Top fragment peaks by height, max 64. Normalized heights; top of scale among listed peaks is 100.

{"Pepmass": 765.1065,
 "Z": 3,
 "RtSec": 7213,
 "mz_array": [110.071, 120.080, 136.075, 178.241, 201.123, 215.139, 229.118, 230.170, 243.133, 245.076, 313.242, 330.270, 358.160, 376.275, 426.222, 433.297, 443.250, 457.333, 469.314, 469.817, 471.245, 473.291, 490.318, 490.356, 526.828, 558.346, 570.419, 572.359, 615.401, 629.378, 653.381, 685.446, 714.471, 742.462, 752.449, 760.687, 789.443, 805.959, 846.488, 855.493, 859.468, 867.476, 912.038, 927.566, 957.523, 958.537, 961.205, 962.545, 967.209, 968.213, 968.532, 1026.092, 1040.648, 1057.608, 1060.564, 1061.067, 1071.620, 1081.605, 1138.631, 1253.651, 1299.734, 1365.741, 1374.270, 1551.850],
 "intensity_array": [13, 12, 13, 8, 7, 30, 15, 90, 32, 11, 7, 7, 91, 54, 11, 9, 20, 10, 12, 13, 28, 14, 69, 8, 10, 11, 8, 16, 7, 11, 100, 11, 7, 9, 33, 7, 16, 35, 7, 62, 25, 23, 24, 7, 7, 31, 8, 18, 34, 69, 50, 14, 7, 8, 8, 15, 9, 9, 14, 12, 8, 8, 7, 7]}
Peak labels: 136.08 (immonium Y) | 201.12 (internal DL-CO) | 215.14 (a2) | 229.12 (internal DL) | 230.17 (cleaved tag) | 243.13 (b2) | 245.08 (internal ED) | 358.16 (b3) | 376.28 (y1) | 443.25 (a4) | 457.33 (internal VK[TMT6plex]) | 471.25 (b4) | 473.29 (y2-NH3) | 490.32 (y2) | 570.42 (internal IVK[TMT6plex]) | 572.36 (internal VK[TMT6plex]D) | 629.38 (internal VK[TMT6plex]DG) | 653.38 (y3) | 685.45 (internal IVK[TMT6plex]D) | 752.45 (y4) | 805.96 (y10++) | 846.49 (y11-H2O++) | 855.49 (y11++) | 867.48 (y5) | 912.04 (y12++) | 968.53 (y6) | 1026.09 (y14++) | 1040.65 (b7) | 1081.61 (y7) | 1138.63 (y8) | 1253.65 (y9)
Ranking:
1. LEDLIVK[TMT6plex]DGLTDVYNK[TMT6plex] (0.99)
Mods: a TMT 6/10/11-plex tag on K7 and a TMT 6/10/11-plex tag on K16
Theoretical neutral mass: 2292.2983 Da
Precursor mass error: -0.3 ppm
Bond coverage: 14 of 15
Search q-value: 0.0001
Protein match: Acetyl-CoA acetyltransferase, mitochondrial (ACAT1, A0ABI7XE45)
Organism: Felis catus
Precursor neutral mass: 2292.298 Da

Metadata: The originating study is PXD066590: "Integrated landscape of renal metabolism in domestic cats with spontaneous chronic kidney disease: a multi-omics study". Species of origin: Felis catus. Recorded for this sample: material: kidney medulla. The digesting enzyme was trypsin. Data were collected on Orbitrap Fusion Lumos.